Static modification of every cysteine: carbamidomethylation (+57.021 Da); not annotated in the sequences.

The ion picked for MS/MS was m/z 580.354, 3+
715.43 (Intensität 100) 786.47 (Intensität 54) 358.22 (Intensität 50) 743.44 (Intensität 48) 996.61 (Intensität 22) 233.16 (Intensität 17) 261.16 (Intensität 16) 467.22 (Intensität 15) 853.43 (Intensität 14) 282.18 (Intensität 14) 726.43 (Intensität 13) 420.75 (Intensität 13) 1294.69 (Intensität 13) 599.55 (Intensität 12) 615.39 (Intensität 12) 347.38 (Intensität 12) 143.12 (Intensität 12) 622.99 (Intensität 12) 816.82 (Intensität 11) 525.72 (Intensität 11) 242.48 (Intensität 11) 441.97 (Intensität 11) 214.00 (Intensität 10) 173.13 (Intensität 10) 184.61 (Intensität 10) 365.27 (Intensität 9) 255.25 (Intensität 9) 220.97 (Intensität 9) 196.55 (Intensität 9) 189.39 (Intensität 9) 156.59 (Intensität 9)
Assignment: LFLLQQPLAPSGLTLK, strong, 90%
Modified residues: none; Explained intensity: 57%; Backbone bonds with an ion: 5 of 15; Neutral mass: 1738.040 Da; Stretches of unproven order: L1-F2, L3-Q5, P7-L8, P10-K16
Annotated peaks: a2 233.16; b2 261.16; int. PLA 282.18; y7^2 358.22; b5 615.39; y7 715.43; b6 743.44; y8 786.47; y10 996.61

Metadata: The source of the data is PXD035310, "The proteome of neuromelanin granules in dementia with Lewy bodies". The sample comes from Homo sapiens. Digestion: trypsin. Run on Orbitrap Fusion Lumos, fragmented with HCD.